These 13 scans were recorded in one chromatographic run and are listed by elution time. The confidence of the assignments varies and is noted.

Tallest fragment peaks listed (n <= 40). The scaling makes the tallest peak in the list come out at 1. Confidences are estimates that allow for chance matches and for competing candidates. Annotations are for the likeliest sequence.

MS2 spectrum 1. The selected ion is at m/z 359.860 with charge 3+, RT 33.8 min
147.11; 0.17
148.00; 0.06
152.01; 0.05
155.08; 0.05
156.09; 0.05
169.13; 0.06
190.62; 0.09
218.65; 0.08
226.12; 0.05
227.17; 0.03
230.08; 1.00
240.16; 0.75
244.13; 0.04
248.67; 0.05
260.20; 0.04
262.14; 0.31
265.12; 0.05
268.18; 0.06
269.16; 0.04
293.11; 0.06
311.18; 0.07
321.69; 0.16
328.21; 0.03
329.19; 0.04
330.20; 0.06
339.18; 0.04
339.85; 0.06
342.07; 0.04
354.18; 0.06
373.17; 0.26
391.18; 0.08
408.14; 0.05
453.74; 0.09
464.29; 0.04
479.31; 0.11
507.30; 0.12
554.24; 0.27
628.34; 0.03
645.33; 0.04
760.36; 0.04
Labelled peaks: 147.11 is y1 | 262.14 is y2 | 391.18 is y3 | 554.24 is y4 | 453.74 is y7^2 | 328.21 is b2 | 244.13 is y2-H2O | 373.17 is y3-H2O | 311.18 is b2-NH3 | 156.09 is b2-NH3^2 | 507.30 is b4-NH3 | 354.18 is precursor-NH3^3 | 408.14 is internal YED
Sequences that fit:
#1 [Carbamyl]-KRPVYEDK, 0.90
Residues the ladder does not order: P3-V4

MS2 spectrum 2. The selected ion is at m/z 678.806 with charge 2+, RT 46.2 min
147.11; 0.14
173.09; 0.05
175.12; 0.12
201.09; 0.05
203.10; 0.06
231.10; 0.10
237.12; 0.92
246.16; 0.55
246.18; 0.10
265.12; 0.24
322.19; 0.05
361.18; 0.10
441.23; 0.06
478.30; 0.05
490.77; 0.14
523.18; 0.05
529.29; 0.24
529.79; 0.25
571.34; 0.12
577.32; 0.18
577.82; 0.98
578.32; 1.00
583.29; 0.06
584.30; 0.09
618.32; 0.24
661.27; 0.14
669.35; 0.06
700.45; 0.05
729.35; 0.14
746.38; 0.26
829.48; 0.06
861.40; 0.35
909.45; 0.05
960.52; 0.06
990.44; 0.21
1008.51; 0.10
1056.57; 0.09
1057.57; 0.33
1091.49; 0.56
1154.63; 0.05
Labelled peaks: 175.12 is y1 | 246.16 is y2 | 361.18 is y3 | 618.32 is y6 | 746.38 is y7 | 861.40 is y8 | 990.44 is y9 | 1091.49 is y10 | 265.12 is b2 | 729.35 is y7-NH3 | 237.12 is a2 | 203.10 is internal TE-CO | 231.10 is internal TE
Sequences that fit:
#1 TYTEDQGSLDAR isolated at M+1, 0.90
Residues the ladder does not order: T1-Y2, G7-L9

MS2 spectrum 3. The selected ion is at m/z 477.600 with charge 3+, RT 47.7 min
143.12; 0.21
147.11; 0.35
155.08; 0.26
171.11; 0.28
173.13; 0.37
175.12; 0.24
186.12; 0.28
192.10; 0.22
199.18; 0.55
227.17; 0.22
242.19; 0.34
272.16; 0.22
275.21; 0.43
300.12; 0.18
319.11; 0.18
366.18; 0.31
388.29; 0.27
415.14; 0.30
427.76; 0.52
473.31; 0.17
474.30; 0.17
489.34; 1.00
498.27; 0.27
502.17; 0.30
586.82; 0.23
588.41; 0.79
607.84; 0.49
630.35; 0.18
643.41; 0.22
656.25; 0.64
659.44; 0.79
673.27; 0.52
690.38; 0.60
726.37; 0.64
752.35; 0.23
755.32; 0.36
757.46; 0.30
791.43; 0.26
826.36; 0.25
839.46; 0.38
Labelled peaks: 147.11 is y1 | 275.21 is y2 | 388.29 is y3 | 489.34 is y4 | 588.41 is y5 | 659.44 is y6 | 586.82 is y11^2 | 630.35 is y12^2 | 673.27 is b6 | 656.25 is b6-NH3 | 755.32 is b7-NH3 | 826.36 is b8-NH3 | 272.16 is internal AVT | 300.12 is internal SPD | 415.14 is internal PDSD
Sequences that fit:
#1 [Carbamyl]-KSPDSDVAVTLKK, 0.90
Residues the ladder does not order: P3-D6

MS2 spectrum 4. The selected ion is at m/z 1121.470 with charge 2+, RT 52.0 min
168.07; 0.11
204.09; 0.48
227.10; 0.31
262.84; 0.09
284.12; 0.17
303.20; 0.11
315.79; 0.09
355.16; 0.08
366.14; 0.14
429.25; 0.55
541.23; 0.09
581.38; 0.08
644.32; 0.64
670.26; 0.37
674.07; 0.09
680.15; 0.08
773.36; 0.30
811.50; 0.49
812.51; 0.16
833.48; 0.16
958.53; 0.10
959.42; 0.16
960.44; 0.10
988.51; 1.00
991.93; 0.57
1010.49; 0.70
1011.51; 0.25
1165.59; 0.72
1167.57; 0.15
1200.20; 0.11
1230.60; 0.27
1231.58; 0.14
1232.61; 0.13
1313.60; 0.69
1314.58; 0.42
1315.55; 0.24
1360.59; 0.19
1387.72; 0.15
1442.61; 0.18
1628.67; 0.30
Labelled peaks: 303.20 is y3 | 644.32 is y6 | 773.36 is y7 | 959.42 is y9 | 1313.60 is y13 | 1442.61 is y14 | 1628.67 is y16 | 991.93 is y20^2 | 670.26 is b7 | 284.12 is internal PEG | 355.16 is internal PEGA
Sequences that fit:
#1 EEPEGAGEEPEGAGEEPEDGVK isolated at M+1, 0.90
Residues the ladder does not order: P3-A6, P10-A13, G14-E15, P17-D19, G20-K22

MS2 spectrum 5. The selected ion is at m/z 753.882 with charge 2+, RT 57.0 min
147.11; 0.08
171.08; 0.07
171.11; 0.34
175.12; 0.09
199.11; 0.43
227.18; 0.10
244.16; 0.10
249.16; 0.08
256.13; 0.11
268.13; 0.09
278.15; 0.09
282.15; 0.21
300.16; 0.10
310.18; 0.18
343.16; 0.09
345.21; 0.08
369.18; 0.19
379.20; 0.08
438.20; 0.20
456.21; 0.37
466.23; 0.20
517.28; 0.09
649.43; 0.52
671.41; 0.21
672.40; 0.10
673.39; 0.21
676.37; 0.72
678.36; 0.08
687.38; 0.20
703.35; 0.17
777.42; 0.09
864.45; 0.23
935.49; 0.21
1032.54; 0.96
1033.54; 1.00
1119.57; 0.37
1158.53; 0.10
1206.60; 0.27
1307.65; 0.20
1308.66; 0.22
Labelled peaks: 147.11 is y1 | 278.15 is y2 | 379.20 is y3 | 466.23 is y4 | 676.37 is y6 | 777.42 is y7 | 864.45 is y8 | 935.49 is y9 | 1032.54 is y10 | 1119.57 is y11 | 1206.60 is y12 | 1307.65 is y13 | 199.11 is b2 | 300.16 is b3 | 282.15 is b3-H2O | 369.18 is b4-H2O | 456.21 is b5-H2O | 171.11 is a2 | 256.13 is internal SPA | 343.16 is internal SSPA | 1033.54 is y10+i | 1308.66 is y13+i
Sequences that fit:
#1 TPTSSPASTPLSTMK isolated at M+1, 0.99
Residues the ladder does not order: T1-P2, P10-L11

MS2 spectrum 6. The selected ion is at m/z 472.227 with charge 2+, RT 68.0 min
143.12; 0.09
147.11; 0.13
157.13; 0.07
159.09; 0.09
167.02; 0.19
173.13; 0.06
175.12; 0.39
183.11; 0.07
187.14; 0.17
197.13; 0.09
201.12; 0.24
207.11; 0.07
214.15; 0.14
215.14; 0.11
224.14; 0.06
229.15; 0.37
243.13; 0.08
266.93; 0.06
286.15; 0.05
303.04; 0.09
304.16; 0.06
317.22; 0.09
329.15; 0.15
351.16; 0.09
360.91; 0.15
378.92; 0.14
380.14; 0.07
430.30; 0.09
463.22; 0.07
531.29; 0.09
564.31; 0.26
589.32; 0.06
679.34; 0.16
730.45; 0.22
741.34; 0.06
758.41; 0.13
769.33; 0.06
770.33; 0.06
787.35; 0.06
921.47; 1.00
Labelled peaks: 175.12 is y1 | 304.16 is y2 | 564.31 is y4 | 679.34 is y5 | 380.14 is b3 | 769.33 is b6 | 286.15 is y2-H2O | 741.34 is a6 | 463.22 is precursor-H2O^2
Sequences that fit:
#1 IEDFLER, carrying a sodium ion in place of a proton (+21.982 Da) at an undetermined site, 0.90

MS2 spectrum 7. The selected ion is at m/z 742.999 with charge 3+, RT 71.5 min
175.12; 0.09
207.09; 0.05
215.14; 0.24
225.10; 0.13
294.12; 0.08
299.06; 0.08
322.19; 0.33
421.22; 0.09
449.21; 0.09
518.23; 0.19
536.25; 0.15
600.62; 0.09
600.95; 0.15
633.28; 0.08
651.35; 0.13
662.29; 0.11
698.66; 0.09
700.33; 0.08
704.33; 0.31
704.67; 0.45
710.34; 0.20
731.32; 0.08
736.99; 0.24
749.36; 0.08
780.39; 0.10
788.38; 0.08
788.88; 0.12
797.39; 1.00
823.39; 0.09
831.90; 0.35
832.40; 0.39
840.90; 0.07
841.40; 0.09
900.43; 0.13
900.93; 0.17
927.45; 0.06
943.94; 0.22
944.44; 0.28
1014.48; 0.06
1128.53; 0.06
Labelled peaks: 175.12 is y1 | 322.19 is y2 | 651.35 is y5 | 780.39 is y6 | 927.45 is y7 | 1014.48 is y8 | 1128.53 is y9 | 700.33 is y11^2 | 797.39 is y13^2 | 633.28 is y15^3 | 662.29 is y16^3 | 788.38 is y13-H2O^2 | 788.88 is y13-NH3^2 | 831.90 is y14-H3PO4^2 | 900.43 is y15-H3PO4^2 | 943.94 is y16-H3PO4^2 | 449.21 is b4-H2O | 536.25 is b5-H3PO4 | 215.14 is a2 | 710.34 is precursor-H3PO4^3 | 736.99 is precursor-H2O^3 | 207.09 is internal SH-H2O | 225.10 is internal SH | 832.40 is y14-H3PO4^2+i | 900.93 is y15-H3PO4^2+i | 944.44 is y16-H3PO4^2+i
Sequences that fit:
#1 ELSHS[Phospho]PPRDNSFESLEFR, 0.98
Residues the ladder does not order: E1-L2, H4-S5, R8-D9, S14-E16

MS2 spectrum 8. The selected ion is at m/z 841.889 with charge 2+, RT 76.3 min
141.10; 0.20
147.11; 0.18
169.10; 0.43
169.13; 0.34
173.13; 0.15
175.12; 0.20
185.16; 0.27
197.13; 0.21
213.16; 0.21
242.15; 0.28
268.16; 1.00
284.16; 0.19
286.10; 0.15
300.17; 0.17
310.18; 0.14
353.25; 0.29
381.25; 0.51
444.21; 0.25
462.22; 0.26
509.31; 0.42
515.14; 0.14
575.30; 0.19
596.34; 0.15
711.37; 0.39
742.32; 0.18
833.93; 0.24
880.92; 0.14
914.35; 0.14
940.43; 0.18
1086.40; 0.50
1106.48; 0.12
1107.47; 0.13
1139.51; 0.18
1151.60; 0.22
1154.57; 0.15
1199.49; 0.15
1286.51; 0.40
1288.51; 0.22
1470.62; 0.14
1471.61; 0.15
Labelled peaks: 147.11 is y1 | 310.18 is y2 | 1106.48 is y9 | 1470.62 is y12 | 213.16 is b2 | 185.16 is a2
Sequences that fit:
#1 VLNSYWVGEDSTYK with a sodium ion in place of a proton (+21.982 Da) (unlocalised), 0.40

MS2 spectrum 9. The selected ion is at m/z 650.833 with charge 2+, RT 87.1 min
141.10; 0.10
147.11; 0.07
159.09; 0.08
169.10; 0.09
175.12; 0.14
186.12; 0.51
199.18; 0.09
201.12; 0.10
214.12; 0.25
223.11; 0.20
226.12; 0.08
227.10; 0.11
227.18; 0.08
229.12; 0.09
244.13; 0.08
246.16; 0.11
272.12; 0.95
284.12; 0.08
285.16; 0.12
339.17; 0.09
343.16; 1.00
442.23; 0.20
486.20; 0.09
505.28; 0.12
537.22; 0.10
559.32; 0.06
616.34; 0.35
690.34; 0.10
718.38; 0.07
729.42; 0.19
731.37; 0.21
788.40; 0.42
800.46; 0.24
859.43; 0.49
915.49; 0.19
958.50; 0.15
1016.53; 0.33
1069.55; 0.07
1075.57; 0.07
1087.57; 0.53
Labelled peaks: 147.11 is y1 | 505.28 is y4 | 731.37 is y6 | 788.40 is y7 | 859.43 is y8 | 958.50 is y9 | 272.12 is b2 | 343.16 is b3 | 442.23 is b4 | 244.13 is a2 | 226.12 is internal AGP | 227.10 is internal PE | 284.12 is internal GPE | 486.20 is internal PEMQ
Sequences that fit:
#1 [Carbamyl]-DLAVAGPEMQVK, 0.85
Residues the ladder does not order: D1-L2, P7-E8, M9-V11

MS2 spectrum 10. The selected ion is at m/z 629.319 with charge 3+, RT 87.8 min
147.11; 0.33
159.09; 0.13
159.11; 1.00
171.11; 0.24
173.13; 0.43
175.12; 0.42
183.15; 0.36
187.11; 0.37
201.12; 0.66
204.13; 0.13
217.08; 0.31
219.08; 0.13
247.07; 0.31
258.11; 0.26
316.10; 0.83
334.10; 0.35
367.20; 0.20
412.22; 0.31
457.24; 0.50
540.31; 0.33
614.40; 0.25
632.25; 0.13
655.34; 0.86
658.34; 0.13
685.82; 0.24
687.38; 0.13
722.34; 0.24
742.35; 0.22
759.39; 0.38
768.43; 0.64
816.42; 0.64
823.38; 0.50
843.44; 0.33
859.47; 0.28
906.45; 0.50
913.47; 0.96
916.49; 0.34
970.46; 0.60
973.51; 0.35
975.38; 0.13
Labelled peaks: 147.11 is y1 | 173.13 is y3^2 | 722.34 is y6 | 823.38 is y7 | 970.46 is y8 | 655.34 is b6 | 768.43 is b7 | 658.34 is y6-CH4SO | 759.39 is y7-CH4SO | 906.45 is y8-CH4SO | 201.12 is a2 | 412.22 is internal PSNI
Sequences that fit:
#1 DLKPSNIFFTM[Oxidation]DDVVK isolated at M+1, 0.90
Residues the ladder does not order: D1-N6, M11-D13

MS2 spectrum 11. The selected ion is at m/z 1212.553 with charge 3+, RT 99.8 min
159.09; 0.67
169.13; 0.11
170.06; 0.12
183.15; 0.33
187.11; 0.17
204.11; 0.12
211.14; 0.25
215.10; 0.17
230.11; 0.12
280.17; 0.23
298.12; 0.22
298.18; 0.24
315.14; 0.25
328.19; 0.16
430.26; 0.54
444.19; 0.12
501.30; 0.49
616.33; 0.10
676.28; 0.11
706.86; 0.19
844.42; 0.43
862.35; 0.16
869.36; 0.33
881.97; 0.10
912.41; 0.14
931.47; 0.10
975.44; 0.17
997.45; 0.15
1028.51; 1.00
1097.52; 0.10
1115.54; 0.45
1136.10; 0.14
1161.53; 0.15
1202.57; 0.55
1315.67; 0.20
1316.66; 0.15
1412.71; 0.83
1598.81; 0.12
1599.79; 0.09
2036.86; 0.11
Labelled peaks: 430.26 is y4 | 501.30 is y5 | 616.33 is y6 | 844.42 is y8 | 1028.51 is y10 | 1115.54 is y11 | 1202.57 is y12 | 1315.67 is y13 | 1412.71 is y14 | 706.86 is y14^2 | 315.14 is b2 | 444.19 is b3 | 1097.52 is y11-H2O | 298.12 is b2-NH3 | 183.15 is internal PL-CO | 187.11 is internal SV | 211.14 is internal PL | 280.17 is internal PLS-H2O | 298.18 is internal PLS | 159.09 is imm W
Sequences that fit:
#1 WQEEMDEIWLKDESTDWPLSSPSPMDAPSVK isolated at M+2, 0.90
Residues the ladder does not order: W1-Q2, E4-W17, P22-S23, P24-M25, P28-K31

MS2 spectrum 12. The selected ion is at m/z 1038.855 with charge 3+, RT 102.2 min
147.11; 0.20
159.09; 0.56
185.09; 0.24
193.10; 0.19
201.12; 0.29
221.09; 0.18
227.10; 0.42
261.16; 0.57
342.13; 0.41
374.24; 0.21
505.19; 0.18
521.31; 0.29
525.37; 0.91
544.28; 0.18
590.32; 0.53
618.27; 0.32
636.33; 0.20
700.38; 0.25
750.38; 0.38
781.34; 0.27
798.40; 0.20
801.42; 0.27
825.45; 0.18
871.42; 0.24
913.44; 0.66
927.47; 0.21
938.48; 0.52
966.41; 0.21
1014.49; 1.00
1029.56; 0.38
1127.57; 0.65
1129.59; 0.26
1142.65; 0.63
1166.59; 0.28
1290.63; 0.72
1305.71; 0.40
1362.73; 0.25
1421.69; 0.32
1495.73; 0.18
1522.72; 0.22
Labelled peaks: 147.11 is y1 | 261.16 is y2 | 374.24 is y3 | 521.31 is y4 | 636.33 is y5 | 750.38 is y6 | 913.44 is y7 | 1014.49 is y8 | 1127.57 is y9 | 1290.63 is y10 | 1421.69 is y11 | 1522.72 is y12 | 525.37 is b5 | 1029.56 is b9 | 1142.65 is b10 | 1305.71 is b11 | 1362.73 is b12 | 193.10 is internal YG-CO | 221.09 is internal YG | 227.10 is internal PE | 342.13 is internal PED | 505.19 is internal PEDY | 618.27 is internal PEDYL | 781.34 is internal PEDYLY
Sequences that fit:
#1 KLLGLPEDYLYGQTTMYLTYNDFINK isolated at M+1, 0.98
Residues the ladder does not order: K1-L5, P6-Y9, Q13-T14

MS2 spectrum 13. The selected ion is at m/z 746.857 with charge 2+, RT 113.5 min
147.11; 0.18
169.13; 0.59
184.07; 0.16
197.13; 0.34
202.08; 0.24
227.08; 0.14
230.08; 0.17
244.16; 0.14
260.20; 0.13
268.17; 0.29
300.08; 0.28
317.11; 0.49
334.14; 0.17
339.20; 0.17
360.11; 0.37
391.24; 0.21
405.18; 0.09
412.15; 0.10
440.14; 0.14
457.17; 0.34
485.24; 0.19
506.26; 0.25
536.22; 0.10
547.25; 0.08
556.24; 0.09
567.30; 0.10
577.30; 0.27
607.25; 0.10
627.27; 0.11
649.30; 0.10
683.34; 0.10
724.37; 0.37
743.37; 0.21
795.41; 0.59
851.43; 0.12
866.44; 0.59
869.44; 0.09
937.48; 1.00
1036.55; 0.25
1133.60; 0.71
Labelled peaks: 147.11 is y1 | 260.20 is y2 | 391.24 is y3 | 506.26 is y4 | 577.30 is y5 | 724.37 is y6 | 795.41 is y7 | 866.44 is y8 | 937.48 is y9 | 1036.55 is y10 | 1133.60 is y11 | 567.30 is y11^2 | 360.11 is b3 | 457.17 is b4 | 556.24 is b5 | 627.27 is b6 | 227.08 is b2-H2O | 440.14 is b4-NH3 | 169.13 is internal PV-CO | 197.13 is internal PV | 202.08 is internal ND-CO | 230.08 is internal ND | 268.17 is internal PVA | 334.14 is internal FAD | 339.20 is internal PVAA | 405.18 is internal AFAD
Sequences that fit:
#1 [Carbamyl]-SNDPVAAAFADMLK, 0.85
Residues the ladder does not order: S1-D3

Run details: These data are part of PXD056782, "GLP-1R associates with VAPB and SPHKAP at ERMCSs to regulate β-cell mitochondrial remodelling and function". organism=Rattus norvegicus. The study asks how the activated GLP-1 receptor in pancreatic beta cells links to mitochondrial remodelling. Anti-FLAG co-immunoprecipitates from rat INS-1 832/3 cells stably expressing SNAP/FLAG-tagged human GLP-1R were analysed by label-free LC-MS/MS to define receptor interactors under vehicle versus brief agonist stimulation. Protein cleavage by trypsin. Note that the data were acquired on Q Exactive with HCD fragmentation.